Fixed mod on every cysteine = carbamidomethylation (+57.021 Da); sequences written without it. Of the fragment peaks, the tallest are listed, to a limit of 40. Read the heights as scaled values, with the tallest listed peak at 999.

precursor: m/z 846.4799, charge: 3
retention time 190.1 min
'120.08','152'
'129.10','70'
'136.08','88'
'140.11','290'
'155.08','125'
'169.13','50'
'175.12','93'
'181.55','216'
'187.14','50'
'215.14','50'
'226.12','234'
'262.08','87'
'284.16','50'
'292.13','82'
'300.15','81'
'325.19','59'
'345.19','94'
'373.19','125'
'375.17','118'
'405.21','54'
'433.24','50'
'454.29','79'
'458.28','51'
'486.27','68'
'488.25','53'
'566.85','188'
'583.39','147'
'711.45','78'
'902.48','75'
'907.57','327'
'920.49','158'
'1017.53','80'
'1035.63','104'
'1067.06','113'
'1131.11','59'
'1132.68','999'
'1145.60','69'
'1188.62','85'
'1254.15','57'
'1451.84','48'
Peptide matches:
  TCLITFK(prop)PGAFIPGAPVQPVVLR	0.90
Elemental formula: C120H193N29O29S; Share of listed intensity explained: 69%; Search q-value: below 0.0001; Protein's organism: Homo sapiens; Measured neutral mass: 2536.418 Da
Peaks accounted for:
'120.08','152' [imm(F)]
'129.10','70' [none]
'136.08','88' [none]
'140.11','290' [none]
'155.08','125' [int PG]
'169.13','50' [none]
'175.12','93' [y1]
'181.55','216' [none]
'187.14','50' [int IT-CO]
'215.14','50' [int IT]
'226.12','234' [int QP]
'262.08','87' [b2]
'284.16','50' [none]
'292.13','82' [none]
'300.15','81' [none]
'325.19','59' [int PVQ]
'345.19','94' [none]
'373.19','125' [int PGAF]
'375.17','118' [b3]
'405.21','54' [none]
'433.24','50' [int TFK(prop)]
'454.29','79' [y8^2+]
'458.28','51' [none]
'486.27','68' [int FK(prop)PG]
'488.25','53' [b4]
'566.85','188' [y11^2+]
'583.39','147' [y5]
'711.45','78' [y6]
'902.48','75' [b7-H2O]
'907.57','327' [y8]
'920.49','158' [b7]
'1017.53','80' [none]
'1035.63','104' [y10]
'1067.06','113' [none]
'1131.11','59' [none]
'1132.68','999' [y11]
'1145.60','69' [b10]
'1188.62','85' [none]
'1254.15','57' [none]
'1451.84','48' [none]

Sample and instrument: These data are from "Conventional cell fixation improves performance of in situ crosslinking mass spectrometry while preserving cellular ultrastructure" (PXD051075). The study's record names Escherichia coli and Homo sapiens. Recorded for this sample: strain: A549; material: cells; treatment: 4% formaldehyde fixation; dose: 1 mM labeling reagent; time: 30 min labeling; medium: Ham's F-12K with 10% FBS. The enzyme used for digestion was trypsin. Note that the data were acquired on Orbitrap Eclipse with HCD fragmentation.